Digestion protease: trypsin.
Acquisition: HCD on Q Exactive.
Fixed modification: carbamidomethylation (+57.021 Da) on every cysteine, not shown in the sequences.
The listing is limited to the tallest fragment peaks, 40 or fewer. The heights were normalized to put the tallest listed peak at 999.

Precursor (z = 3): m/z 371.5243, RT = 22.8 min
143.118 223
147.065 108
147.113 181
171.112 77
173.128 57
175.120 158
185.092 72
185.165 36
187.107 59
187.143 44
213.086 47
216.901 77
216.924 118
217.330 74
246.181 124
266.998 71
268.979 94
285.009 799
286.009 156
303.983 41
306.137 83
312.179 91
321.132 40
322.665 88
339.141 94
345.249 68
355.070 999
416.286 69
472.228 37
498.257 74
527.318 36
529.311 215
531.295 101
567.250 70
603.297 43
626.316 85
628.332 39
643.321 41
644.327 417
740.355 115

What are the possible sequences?
1) AVTTNQWHR (0.99)

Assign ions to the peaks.
y_1 at 175.120, y_2 at 312.179, y_3 at 498.257, y_4 at 626.316, y_5 at 740.355, b_2 at 171.112, a_2 at 143.118

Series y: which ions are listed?
y1, y2, y3, y4 and y5.

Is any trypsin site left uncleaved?
No, none.

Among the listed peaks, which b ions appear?
b2.

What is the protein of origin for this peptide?
SEC23-interacting protein (SEC23IP, A0AAA9TNE8), residues 337 to 345.